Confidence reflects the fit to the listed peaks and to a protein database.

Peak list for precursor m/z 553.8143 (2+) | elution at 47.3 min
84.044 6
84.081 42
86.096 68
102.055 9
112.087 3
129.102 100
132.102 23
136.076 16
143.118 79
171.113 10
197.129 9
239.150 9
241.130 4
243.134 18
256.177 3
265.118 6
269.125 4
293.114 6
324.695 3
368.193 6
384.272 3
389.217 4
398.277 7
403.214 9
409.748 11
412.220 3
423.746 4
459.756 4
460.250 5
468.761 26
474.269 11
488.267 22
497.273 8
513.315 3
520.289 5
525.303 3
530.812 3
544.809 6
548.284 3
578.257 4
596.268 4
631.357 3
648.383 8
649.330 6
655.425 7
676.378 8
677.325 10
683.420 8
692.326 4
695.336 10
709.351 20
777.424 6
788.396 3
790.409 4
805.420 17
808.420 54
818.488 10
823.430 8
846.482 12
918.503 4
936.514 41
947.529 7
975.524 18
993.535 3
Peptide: GLKVREYEL
Assignment confidence: very high
Formula: C50H83N13O15
Monoisotopic mass: 1105.6132 Da
Precursor error: +0.8 ppm
Share of listed intensity explained: 67%
Bond coverage: 7 of 8
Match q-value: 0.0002
Observed mass: 1105.614 Da
Residues whose order the peaks leave open: R5-E6
Peak identities: imm(E-H2O) 84.044 | imm(K-NH3) 84.081 | imm(L/I) 86.096 | imm(E) 102.055 | imm(R-NH3) 112.087 | y1 132.102 | imm(Y) 136.076 | a2 143.118 | b2 171.113 | y2-H2O 243.134 | internal-VR 256.177 | internal-EY-CO 265.118 | internal-EY 293.114 | internal-KVR 384.272 | b4 398.277 | b7^2 423.746 | y7-H2O^2 459.756 | y7-NH3^2 460.250 | y7^2 468.761 | b8^2 488.267 | internal-KVRE 513.315 | y8^2 525.303 | parent-H2O^2 544.809 | internal-VREY 548.284 | internal-REYE 578.257 | a6 655.425 | b6 683.420 | y5-NH3 692.326 | y5 709.351 | y6-H2O 790.409 | y6 808.420 | a7 818.488 | b7 846.482 | y7-H2O 918.503 | y7 936.514 | a8 947.529 | b8 975.524

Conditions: In terms of species, the sample is from Homo sapiens. Recorded for this sample: run type: fraction series; strain: SK-N-MC expressing HLA-A*02:01; material: cells; health: Ewing sarcoma; treatment: interferon gamma; dose: 100 IU/mL; time: 24 h; extract: HLA class I peptides (bb7.2 immunoprecipitation); fraction: 9. No enzymatic digestion preceded the measurement of these peptides. Fragment spectra were generated by HCD and measured on Orbitrap Fusion.